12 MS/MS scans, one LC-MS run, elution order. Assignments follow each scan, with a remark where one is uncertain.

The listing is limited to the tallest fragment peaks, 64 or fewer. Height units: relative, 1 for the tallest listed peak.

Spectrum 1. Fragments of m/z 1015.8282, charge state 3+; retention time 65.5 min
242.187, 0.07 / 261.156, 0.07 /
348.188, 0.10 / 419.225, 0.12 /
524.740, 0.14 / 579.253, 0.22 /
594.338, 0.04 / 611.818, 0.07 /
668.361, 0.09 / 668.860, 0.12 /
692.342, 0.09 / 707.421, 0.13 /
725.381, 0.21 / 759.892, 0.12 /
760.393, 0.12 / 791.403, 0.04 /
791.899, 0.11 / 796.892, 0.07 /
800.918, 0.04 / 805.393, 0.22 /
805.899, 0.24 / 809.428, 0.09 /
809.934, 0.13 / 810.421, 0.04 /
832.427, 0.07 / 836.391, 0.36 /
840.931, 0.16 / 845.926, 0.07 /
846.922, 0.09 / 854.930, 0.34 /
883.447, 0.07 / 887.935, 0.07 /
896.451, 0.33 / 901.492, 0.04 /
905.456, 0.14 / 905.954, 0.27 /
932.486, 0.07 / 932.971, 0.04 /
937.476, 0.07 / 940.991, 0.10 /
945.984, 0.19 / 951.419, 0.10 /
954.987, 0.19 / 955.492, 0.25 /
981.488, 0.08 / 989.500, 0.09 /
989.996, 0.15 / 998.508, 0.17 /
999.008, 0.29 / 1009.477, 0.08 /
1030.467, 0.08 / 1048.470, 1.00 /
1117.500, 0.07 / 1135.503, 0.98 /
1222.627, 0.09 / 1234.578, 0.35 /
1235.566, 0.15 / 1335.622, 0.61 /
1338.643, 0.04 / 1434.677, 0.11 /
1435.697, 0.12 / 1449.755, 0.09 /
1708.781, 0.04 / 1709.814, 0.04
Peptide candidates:
- LKTNHIGHTGYLNC[Carbamidomethyl]VTVSPDGSLC[Carbamidomethyl]ASGGK isolated at M+2 99%
Peak annotations:
- 1048.470: y11
- 1135.503: y12
- 1335.622: y14
- 836.391: y9
- 1234.578: y13
- 854.930: b15 2+
- 896.451: b16-H2O 2+
- 999.008: b18 2+ isotope
- 905.954: b16 2+ isotope
- 955.492: b17 2+ isotope
- 805.899: b14 2+ isotope
- 579.253: y6
- 805.393: b14 2+
- 725.381: b13 2+
- 945.984: b17-H2O 2+
- 954.987: b17 2+
- 998.508: b18 2+
- 989.996: b18-NH3 2+
- 905.456: b16 2+
- 524.740: y11 2+
- 707.421: b6
- 419.225: y5
- 668.860: b12 2+ isotope
- 1434.677: y15
- 951.419: y10
- 348.188: y4
- 668.361: b12 2+
- 1222.627: b11
- 692.342: y7
- 989.500: b18-H2O 2+
- 1449.755: b13
- 1009.477: p-NH3 3+
- 1030.467: y11-H2O
- 261.156: y3
- 611.818: b11 2+
- 845.926: b15-H2O 2+
- 796.892: b14-NH3 2+
- 242.187: b2
- 1117.500: y12-H2O
- 1708.781: y17
- 594.338: b5
- 901.492: b8

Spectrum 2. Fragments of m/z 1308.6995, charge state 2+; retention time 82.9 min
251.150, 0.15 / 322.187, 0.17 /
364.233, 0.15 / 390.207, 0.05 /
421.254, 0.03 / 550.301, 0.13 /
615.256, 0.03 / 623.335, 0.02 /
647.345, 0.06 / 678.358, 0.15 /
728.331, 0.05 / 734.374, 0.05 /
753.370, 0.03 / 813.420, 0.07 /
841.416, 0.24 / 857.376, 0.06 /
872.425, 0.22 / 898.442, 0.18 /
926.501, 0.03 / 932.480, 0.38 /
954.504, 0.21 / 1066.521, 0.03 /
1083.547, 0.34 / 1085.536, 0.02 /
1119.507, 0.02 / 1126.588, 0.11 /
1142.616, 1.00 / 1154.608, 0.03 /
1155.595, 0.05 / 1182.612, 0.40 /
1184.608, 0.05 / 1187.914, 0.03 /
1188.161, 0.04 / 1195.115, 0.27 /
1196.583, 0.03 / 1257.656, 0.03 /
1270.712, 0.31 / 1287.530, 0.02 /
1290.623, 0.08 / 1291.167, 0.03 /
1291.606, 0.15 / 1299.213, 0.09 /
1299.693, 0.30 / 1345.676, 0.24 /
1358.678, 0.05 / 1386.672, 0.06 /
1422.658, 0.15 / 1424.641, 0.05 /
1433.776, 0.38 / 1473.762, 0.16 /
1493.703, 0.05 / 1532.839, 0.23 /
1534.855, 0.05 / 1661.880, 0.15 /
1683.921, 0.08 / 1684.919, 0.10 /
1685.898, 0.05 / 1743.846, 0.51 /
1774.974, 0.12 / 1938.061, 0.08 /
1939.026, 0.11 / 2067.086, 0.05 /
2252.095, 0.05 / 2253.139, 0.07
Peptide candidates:
- LLHGEQYLEVYKPLPTSGSITNR isolated at M+1 99%
Peak annotations:
- 1142.616: y11
- 1182.612: b10
- 932.480: y9
- 1433.776: y13
- 1083.547: b9
- 1270.712: y12
- 1299.693: p-NH3 2+
- 1195.115: y21 2+
- 841.416: b7
- 1345.676: b11
- 1532.839: y14
- 954.504: b8
- 1473.762: b12
- 364.233: b3
- 251.150: internal LH
- 1661.880: y15
- 678.358: b6
- 550.301: b5
- 1774.974: y16
- 1126.588: y20 2+
- 1684.919: b14 isotope
- 1683.921: b14
- 1938.061: y17
- 813.420: a7
- 647.345: y6
- 734.374: y7
- 390.207: y3
- 1155.595: b21-NH3 2+
- 421.254: b4
- 1066.521: b9-NH3

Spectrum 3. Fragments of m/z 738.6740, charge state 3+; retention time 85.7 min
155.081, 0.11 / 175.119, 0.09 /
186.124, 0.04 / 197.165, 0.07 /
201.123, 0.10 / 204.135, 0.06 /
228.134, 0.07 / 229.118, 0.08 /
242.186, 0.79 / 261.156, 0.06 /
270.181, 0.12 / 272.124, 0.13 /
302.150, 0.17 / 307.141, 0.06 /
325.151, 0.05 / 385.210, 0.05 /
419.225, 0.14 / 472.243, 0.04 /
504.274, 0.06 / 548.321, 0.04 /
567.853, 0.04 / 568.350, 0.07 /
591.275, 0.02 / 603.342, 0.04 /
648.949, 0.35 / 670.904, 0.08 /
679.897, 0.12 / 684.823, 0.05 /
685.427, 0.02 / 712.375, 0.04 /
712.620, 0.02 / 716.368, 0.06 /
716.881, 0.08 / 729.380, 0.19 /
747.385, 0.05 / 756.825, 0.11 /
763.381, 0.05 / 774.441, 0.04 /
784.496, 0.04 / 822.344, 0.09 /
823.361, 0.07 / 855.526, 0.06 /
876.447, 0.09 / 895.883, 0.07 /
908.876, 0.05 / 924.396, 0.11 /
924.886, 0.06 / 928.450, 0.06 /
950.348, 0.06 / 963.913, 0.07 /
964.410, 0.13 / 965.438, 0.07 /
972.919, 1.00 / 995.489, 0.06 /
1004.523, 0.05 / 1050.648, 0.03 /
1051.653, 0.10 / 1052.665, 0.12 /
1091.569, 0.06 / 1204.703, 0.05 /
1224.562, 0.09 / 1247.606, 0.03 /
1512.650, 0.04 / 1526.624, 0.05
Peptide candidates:
- [Carbamidomethyl]-VIPGFMC[Carbamidomethyl]QGGDFTRGDGTGGK 65%
Peak annotations:
- 972.919: y19 2+
- 242.186: a2
- 648.949: y19 3+
- 302.150: internal PGF
- 419.225: y5
- 964.410: y19-NH3 2+
- 270.181: b2
- 756.825: y15 2+
- 155.081: internal PG
- 924.396: y18 2+
- 822.344: y16 2+
- 1224.562: y13
- 963.913: y19-H2O 2+
- 895.883: y17 2+
- 261.156: y3
- 995.489: y10
- 204.135: y2
- 186.124: y2-H2O
- 1512.650: y15
- 591.275: y7

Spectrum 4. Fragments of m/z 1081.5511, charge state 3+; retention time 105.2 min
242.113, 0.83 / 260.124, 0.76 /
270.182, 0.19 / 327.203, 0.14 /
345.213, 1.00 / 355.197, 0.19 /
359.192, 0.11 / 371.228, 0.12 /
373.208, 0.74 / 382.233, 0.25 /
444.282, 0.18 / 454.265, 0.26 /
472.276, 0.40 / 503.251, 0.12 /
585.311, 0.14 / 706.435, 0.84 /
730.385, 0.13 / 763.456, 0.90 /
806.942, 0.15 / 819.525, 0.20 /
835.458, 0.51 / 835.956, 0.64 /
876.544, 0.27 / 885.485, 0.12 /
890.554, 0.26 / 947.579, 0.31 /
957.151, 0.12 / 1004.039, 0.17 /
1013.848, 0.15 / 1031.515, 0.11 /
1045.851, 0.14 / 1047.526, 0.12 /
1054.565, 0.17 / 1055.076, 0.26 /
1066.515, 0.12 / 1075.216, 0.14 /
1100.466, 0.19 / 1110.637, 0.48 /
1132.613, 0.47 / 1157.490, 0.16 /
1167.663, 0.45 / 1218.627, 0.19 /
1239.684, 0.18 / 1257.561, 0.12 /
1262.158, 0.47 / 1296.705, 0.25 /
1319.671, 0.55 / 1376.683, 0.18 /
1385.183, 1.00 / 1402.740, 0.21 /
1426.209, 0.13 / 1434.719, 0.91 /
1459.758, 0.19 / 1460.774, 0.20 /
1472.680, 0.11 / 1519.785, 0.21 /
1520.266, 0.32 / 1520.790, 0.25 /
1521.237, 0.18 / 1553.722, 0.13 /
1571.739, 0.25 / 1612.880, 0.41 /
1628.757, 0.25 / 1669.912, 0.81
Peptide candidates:
- TTGIVM[Oxidation]DSGDGVSHTVPIYEGYALPH[Carbamidomethyl]AILR 35%
Peak annotations:
- 345.213: a4
- 763.456: y6
- 242.113: b3-H2O
- 1669.912: y14
- 260.124: b3
- 373.208: b4
- 835.956: y14 2+ isotope
- 835.458: y14 2+
- 1110.637: y9
- 1167.663: y10
- 472.276: b5
- 947.579: y8
- 876.544: y7
- 454.265: b5-H2O
- 382.233: y6 2+
- 1296.705: y11
- 1459.758: y12
- 355.197: b4-H2O
- 270.182: internal GIV
- 444.282: a5
- 1004.039: y17 2+
- 730.385: y12 2+
- 503.251: internal PIYE
- 371.228: internal TGIV

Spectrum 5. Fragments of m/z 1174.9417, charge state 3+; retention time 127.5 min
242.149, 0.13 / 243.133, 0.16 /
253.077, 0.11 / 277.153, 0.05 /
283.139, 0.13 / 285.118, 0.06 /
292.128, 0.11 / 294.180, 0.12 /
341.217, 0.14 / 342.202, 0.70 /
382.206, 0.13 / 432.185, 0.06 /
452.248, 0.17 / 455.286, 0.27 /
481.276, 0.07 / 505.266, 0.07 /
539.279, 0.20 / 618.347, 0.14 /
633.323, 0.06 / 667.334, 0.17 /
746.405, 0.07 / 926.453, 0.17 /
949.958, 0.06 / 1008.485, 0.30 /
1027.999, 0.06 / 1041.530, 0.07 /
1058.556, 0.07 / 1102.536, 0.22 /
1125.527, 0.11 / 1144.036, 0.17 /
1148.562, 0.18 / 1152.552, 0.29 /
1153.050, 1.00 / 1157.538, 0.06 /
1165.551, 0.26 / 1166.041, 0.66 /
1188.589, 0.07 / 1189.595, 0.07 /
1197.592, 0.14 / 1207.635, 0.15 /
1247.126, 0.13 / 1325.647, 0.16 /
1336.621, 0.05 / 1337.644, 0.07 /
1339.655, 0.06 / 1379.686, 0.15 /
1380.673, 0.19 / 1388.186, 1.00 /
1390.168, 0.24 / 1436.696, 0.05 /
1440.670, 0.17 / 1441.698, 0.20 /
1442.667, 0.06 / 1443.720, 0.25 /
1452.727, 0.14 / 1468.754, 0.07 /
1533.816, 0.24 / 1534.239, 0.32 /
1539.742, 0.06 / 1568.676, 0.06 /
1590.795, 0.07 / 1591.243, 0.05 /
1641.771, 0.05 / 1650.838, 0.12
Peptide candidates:
- VIEIYQPNAVVLQC[Carbamidomethyl]GADSLAGDRLGC[Carbamidomethyl]FNLSLK isolated at M+2 85%
Peak annotations:
- 1388.186: y26 2+
- 342.202: b3
- 455.286: b4
- 1443.720: y27-NH3 2+
- 1207.635: y10
- 1379.686: y12
- 1197.592: y22 2+
- 618.347: b5
- 341.217: internal VLQ
- 1247.126: y23 2+
- 242.149: internal LAG
- 382.206: internal PNAV
- 283.139: internal PNA
- 1650.838: y15
- 746.405: b6
- 481.276: internal PNAVV
- 1188.589: y22-H2O 2+
- 1339.655: y25 2+

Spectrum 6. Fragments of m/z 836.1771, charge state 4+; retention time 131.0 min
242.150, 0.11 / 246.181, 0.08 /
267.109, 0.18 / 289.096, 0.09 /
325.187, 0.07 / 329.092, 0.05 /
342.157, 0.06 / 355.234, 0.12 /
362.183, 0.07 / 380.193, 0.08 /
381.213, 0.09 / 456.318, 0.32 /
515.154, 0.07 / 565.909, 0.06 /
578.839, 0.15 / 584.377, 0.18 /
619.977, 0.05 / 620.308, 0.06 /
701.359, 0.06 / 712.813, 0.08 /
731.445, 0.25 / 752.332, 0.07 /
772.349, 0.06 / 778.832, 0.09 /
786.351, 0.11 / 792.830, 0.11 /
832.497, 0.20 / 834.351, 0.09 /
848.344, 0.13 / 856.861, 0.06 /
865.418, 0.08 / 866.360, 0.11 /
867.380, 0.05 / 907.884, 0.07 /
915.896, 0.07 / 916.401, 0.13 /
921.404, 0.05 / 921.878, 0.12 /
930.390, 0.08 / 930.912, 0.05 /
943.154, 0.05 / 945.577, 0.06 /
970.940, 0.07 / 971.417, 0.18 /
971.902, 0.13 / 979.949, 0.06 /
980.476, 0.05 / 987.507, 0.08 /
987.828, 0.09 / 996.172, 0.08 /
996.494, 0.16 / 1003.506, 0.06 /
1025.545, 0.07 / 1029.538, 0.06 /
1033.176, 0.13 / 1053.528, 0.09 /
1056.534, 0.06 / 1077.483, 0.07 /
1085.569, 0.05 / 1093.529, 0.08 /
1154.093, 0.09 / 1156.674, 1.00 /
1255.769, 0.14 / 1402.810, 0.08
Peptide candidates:
- LLQC[Carbamidomethyl]GADYLHLDVMDGHFVPNLTFGAPLVK isolated at M+1 90%
Peak annotations:
- 1156.674: y11
- 456.318: y4
- 731.445: y7
- 832.497: y8
- 584.377: y6
- 578.839: y11 2+
- 355.234: b3
- 289.096: internal C[Carbamidomethyl]GA
- 1154.093: y21 2+
- 1402.810: y13
- 246.181: y2
- 325.187: internal PNL
- 945.577: y9
- 342.157: internal GHF
- 921.404: b8
- 1085.569: y20 2+

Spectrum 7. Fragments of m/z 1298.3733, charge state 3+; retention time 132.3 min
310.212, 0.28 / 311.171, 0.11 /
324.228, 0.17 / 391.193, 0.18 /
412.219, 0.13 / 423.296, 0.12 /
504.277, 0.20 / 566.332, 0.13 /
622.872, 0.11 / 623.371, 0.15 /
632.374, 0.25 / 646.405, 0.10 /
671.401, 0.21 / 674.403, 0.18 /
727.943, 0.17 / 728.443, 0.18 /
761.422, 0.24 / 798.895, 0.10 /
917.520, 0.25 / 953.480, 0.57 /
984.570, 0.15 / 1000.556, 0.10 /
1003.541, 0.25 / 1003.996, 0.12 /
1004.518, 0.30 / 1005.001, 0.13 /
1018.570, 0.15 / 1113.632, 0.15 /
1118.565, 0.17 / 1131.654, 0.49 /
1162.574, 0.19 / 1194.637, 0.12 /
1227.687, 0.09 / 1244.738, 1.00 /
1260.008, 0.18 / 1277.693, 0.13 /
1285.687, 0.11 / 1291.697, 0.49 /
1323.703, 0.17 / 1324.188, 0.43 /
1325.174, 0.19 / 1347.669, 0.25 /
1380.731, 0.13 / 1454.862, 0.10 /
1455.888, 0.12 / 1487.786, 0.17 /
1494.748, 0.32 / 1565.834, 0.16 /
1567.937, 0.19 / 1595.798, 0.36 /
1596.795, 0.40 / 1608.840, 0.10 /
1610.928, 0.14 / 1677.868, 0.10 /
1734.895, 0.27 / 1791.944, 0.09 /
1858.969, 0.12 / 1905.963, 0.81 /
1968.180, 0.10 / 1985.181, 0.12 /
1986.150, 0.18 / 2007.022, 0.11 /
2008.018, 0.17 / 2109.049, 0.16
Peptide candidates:
- IPVIGGHSGVTILPLLSQ[Deamidated]TTPNVTFTQDELEKLTDR isolated at M+2 90%
Peak annotations:
- 1244.738: b13
- 1905.963: y16
- 953.480: y16 2+
- 1131.654: b12
- 1291.697: p-H2O 3+
- 1324.188: y23 2+
- 1596.795: y13 isotope
- 1595.798: y13
- 1494.748: y12
- 310.212: b3
- 1734.895: y32 2+
- 917.520: b10
- 632.374: y5
- 1347.669: y11
- 1003.541: y8
- 761.422: b8
- 671.401: b14 2+
- 504.277: y4
- 1162.574: y20 2+
- 1567.937: b16
- 674.403: b7
- 728.443: b15 2+ isotope
- 1986.150: b20
- 1260.008: y35 3+
- 391.193: y3
- 324.228: internal ILP
- 2008.018: y17 isotope
- 1487.786: y26 2+
- 1118.565: y9
- 727.943: b15 2+
- 1565.834: b30 2+
- 984.570: b20-H2O 2+
- 1113.632: b12-H2O
- 1018.570: b11
- 623.371: b13 2+ isotope
- 566.332: b12 2+
- 1380.731: y24 2+
- 412.219: internal TPNV
- 1003.996: y17 2+
- 1858.969: b35 2+
- 423.296: b4
- 1194.637: y33 3+
- 311.171: internal PNV
- 622.872: b13 2+
- 2007.022: y17
- 1454.862: b15
- 646.405: a7
- 1000.556: b11-H2O
- 1677.868: y30 2+

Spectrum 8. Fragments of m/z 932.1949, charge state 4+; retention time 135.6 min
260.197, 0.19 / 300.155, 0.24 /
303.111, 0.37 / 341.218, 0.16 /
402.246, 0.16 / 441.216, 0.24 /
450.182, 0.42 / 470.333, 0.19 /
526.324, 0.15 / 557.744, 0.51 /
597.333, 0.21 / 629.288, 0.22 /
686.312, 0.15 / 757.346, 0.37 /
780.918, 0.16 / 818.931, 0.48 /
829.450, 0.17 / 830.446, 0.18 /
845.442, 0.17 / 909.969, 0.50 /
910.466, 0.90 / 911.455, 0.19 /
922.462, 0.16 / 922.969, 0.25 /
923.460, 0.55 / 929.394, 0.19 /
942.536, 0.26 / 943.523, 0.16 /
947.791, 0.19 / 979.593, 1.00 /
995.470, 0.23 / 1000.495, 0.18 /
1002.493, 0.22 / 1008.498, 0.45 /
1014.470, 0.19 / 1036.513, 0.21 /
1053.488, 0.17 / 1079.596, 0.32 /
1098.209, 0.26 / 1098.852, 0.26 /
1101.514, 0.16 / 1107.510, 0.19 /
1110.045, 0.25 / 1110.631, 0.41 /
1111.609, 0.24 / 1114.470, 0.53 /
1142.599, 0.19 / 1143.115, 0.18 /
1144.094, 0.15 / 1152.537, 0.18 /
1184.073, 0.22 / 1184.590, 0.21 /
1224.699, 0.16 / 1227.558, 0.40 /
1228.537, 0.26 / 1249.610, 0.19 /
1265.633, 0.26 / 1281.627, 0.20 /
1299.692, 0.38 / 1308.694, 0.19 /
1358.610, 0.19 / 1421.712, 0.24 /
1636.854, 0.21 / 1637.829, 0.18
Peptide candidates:
- RDDEIGAGDQGLMFGYATDETEELMPLTTVLAHK isolated at M+2 90%
Peak annotations:
- 979.593: y9
- 1114.470: b11
- 557.744: b11 2+
- 1110.631: y10
- 1227.558: b12
- 757.346: b7
- 1110.045: y20 2+
- 300.155: internal EIG
- 629.288: b5
- 1358.610: b13
- 929.394: b9
- 686.312: b6

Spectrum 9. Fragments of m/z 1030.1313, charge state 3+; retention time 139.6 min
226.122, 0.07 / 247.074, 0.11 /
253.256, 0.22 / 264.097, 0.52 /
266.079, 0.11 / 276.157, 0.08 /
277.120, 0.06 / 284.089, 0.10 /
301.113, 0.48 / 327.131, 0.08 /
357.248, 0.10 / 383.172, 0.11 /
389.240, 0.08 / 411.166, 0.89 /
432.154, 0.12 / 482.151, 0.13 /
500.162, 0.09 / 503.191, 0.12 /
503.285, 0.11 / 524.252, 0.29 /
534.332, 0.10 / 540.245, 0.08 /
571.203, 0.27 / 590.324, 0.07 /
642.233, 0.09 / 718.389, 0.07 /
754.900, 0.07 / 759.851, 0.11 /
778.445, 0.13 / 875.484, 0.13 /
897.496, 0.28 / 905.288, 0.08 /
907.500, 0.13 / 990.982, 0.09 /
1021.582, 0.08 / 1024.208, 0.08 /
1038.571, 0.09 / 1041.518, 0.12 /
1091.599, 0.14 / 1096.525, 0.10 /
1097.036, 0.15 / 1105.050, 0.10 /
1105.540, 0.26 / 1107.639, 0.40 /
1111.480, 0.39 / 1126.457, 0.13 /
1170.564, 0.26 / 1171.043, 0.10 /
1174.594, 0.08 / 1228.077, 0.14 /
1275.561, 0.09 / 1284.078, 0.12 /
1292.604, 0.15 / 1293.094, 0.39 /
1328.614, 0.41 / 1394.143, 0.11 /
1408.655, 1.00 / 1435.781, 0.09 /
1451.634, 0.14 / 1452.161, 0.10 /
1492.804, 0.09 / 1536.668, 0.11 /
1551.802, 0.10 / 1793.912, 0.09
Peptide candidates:
- NADMAEDMQTDAIEC[Carbamidomethyl]ATQALEKFNIEK isolated at M+2 90%
Peak annotations:
- 301.113: b3
- 1293.094: y22 2+ isotope
- 1170.564: y20 2+
- 1292.604: y22 2+
- 1091.599: y9
- 1228.077: y21 2+
- 778.445: y6
- 907.500: y7
- 1284.078: y22-NH3 2+
- 503.191: b5
- 432.154: b4
- 503.285: y4
- 284.089: b3-NH3
- 1096.525: y19-NH3 2+
- 1105.050: y19 2+
- 1551.802: y13
- 1793.912: y15
- 276.157: y2
- 389.240: y3

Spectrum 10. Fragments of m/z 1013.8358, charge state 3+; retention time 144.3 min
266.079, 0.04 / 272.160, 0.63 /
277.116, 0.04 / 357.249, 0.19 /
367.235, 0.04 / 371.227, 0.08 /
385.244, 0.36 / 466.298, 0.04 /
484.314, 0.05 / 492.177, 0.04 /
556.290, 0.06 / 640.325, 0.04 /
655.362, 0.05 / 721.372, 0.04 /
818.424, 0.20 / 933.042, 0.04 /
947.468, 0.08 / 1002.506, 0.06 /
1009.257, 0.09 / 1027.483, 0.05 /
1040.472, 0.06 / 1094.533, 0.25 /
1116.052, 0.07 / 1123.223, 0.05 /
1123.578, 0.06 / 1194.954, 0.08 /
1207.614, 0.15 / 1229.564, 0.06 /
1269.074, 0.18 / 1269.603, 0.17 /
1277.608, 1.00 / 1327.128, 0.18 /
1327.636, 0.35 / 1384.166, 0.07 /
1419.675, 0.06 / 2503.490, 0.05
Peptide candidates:
- SLAIVPPERDNYPAFC[Carbamidomethyl]IFEYVYFAR isolated at M+2 70%
- SLAIVPPERDN[Deamidated]YPAFC[Carbamidomethyl]IFEYVYFAR isolated at M+1 20%
Peak annotations, assuming the first:
- 1277.608: y20 2+
- 272.160: b3
- 385.244: b4
- 1327.636: y21 2+ isotope
- 1094.533: y8
- 818.424: y6
- 357.249: a4
- 1327.128: y21 2+
- 1269.074: y20-NH3 2+
- 1207.614: y9
- 947.468: y7
- 556.290: y4
- 655.362: y5
- 484.314: b5
- 277.116: internal FE
- 466.298: b5-H2O
- 367.235: b4-H2O

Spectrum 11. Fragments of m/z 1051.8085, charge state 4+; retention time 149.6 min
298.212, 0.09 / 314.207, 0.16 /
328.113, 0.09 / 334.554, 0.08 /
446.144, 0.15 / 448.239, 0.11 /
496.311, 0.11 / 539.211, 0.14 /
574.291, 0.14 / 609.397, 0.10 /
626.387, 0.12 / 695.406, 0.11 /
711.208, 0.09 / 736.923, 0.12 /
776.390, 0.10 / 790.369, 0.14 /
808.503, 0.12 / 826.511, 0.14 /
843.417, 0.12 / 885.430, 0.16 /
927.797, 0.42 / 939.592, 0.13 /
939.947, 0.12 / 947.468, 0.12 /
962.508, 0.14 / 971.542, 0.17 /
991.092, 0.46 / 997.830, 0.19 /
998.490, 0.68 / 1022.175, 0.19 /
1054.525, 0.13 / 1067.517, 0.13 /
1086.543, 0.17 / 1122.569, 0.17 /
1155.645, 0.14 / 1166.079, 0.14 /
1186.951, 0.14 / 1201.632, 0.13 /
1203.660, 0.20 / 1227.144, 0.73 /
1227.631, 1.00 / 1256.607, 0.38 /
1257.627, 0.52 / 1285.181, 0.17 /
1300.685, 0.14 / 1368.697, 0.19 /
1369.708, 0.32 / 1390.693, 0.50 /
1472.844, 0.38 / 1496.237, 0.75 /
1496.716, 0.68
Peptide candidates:
- TVLLSIQALLSAPNPDDPLANDVAEQWKVNEVQAIETAK isolated at M+3 60%
Peak annotations:
- 1496.237: y27 2+
- 1227.144: y22 2+
- 1390.693: y25 2+
- 997.830: y27 3+
- 1086.543: y19 2+
- 314.207: b3
- 826.511: b8
- 539.211: internal PNPDD
- 1201.632: y11
- 939.592: b9
- 808.503: b8-H2O
- 448.239: y4
- 496.311: b5-H2O
- 609.397: b6-H2O
- 298.212: internal ALL
- 328.113: internal PDD

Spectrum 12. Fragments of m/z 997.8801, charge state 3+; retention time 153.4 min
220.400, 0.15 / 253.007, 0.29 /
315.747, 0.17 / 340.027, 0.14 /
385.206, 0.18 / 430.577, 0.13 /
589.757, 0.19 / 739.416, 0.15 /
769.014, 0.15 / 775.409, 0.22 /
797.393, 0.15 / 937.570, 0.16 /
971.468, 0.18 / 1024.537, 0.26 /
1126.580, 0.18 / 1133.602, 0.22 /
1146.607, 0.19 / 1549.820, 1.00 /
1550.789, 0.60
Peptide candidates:
- LPTSVQVVLLSATMPTDVLEVTNKFMR isolated at M+2 55%
Peak annotations:
- 1549.820: y13
- 1024.537: y8
- 775.409: y13 2+
- 385.206: internal PTSV
- 937.570: b9

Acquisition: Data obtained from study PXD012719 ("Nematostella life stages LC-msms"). The analysed material came from Nematostella vectensis. Proteins were proteolysed with trypsin. Instrument: Q Exactive, HCD.